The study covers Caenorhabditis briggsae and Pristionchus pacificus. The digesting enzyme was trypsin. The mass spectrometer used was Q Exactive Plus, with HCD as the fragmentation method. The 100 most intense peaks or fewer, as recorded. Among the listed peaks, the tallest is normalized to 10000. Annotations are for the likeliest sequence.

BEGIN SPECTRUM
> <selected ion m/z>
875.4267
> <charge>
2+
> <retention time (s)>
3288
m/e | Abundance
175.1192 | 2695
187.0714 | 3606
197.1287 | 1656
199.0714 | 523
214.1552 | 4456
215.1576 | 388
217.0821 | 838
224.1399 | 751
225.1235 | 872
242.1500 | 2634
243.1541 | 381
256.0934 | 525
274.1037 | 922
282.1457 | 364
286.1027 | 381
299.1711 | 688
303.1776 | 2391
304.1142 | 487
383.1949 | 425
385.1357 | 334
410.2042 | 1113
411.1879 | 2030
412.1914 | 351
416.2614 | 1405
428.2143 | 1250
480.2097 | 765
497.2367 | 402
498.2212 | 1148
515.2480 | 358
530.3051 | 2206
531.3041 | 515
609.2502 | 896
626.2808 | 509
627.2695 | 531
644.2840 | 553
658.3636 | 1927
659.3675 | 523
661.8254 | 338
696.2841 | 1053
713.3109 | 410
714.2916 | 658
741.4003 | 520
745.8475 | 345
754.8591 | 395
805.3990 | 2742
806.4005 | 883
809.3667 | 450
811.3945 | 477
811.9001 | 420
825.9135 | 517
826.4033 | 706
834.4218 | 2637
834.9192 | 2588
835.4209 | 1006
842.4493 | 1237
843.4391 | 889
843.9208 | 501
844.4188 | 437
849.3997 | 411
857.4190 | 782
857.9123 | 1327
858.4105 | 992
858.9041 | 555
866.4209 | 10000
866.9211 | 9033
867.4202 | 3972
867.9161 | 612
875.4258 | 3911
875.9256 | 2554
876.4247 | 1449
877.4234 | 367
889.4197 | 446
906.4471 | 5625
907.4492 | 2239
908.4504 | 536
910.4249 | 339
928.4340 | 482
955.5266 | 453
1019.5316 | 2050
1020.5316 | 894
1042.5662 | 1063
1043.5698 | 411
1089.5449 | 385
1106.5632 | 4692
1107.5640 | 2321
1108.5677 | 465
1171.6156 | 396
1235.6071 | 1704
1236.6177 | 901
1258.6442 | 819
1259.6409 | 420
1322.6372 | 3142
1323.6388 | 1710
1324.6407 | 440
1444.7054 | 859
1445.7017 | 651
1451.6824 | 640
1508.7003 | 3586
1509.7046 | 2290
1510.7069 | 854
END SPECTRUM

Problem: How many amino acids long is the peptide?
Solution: Residue count: 15.

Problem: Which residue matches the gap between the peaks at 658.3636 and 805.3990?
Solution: Spacing 147.0354 -> methionine (M) with oxidation, residue mass 147.0354.

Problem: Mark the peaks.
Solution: 175.12 y1, 187.07 internal GE, 199.07 internal ES-H2O, 214.16 a2, 215.16 a2 isotope, 217.08 internal ES, 224.14 b2-H2O, 225.12 b2-NH3, 242.15 b2, 243.15 b2 isotope, 256.09 internal GES-H2O, 274.10 internal GES, 282.15 b3-NH3, 286.10 internal SES-H2O, 299.17 b3, 303.18 y2, 304.11 internal SES, 410.20 b4-H2O, 411.19 b4-NH3, 412.19 b4-NH3 isotope, 416.26 y3, 428.21 b4, 497.24 b5-H2O, 498.22 b5-NH3, 515.25 b5, 530.31 y4, 531.30 y4 isotope, 626.28 b6-H2O, 644.28 b6, 658.36 y5, 659.37 y5 isotope, 661.83 y11++, 713.31 b7-H2O, 714.29 b7-NH3, 741.40 y6-CH4SO, 745.85 y13-H2O++, 754.86 y13++, 805.40 y6, 806.40 y6 isotope, 811.39 y14++, 811.90 y14++ isotope, 842.45 y7-CH4SO, 866.42 prec-H2O++, 866.92 prec-H2O++ isotope, 867.42 prec-H2O++ 2nd isotope, 867.92 prec-H2O++ 3rd isotope, 875.43 prec++, 875.93 prec++ isotope, 876.42 prec++ 2nd isotope, 889.42 y7-NH3, 906.45 y7, 907.45 y7 isotope, 908.45 y7 2nd isotope, 928.43 b9-NH3, 955.53 y8-CH4SO, 1019.53 y8, 1020.53 y8 isotope, 1042.57 y9-CH4SO, 1043.57 y9-CH4SO isotope, 1089.54 y9-NH3, 1106.56 y9, 1107.56 y9 isotope, 1108.57 y9 2nd isotope, 1235.61 y10, 1236.62 y10 isotope, 1258.64 y11-CH4SO, 1259.64 y11-CH4SO isotope, 1322.64 y11, 1323.64 y11 isotope, 1324.64 y11 2nd isotope, 1444.71 y13-CH4SO, 1445.70 y13-CH4SO isotope, 1451.68 y12, 1508.70 y13, 1509.70 y13 isotope, 1510.71 y13 2nd isotope

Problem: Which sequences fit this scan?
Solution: QLGESESLTM[Oxidation]QNLQR - very strong, 99%

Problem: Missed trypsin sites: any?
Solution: No site was missed.

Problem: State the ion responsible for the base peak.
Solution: The ion prec-H2O++ accounts for m/z 866.4209: the whole peptide after loss of water.

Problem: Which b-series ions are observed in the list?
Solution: b2, b3, b4, b5 and b6.